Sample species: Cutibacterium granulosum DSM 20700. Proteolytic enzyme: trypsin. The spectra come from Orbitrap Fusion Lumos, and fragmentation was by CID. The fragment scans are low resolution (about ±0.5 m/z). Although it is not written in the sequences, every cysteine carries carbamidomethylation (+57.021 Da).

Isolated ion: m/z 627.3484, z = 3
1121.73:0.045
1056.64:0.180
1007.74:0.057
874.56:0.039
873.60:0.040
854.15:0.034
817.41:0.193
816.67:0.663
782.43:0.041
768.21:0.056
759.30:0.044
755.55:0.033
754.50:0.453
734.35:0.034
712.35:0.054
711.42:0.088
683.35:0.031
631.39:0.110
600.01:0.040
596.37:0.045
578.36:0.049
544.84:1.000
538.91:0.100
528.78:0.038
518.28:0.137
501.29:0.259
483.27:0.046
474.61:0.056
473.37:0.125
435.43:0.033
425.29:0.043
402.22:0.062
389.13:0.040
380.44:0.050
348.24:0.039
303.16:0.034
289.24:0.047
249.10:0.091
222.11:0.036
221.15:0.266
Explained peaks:
a2: 221.15
b2: 249.10
y6++: 380.44
y3: 389.13
y4-NH3: 501.29
y4: 518.28
y14+++: 544.84
b5-H2O: 578.36
b5: 596.37
y5: 631.39
b6: 683.35
y12++: 711.42
y13++: 768.21
y14++: 816.67
b10: 1121.73
Hits: {"TFPLHSPIIDKIEVDR": "99%"}
Modified residues: none
Chemical formula: C86H138N22O25
Monoisotopic mass: 1879.0203 Da
Share of listed intensity explained: 61%
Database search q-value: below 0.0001
Species: Cutibacterium granulosum
Residues the ladder does not order: T1-F2, P7-D10, V14-R16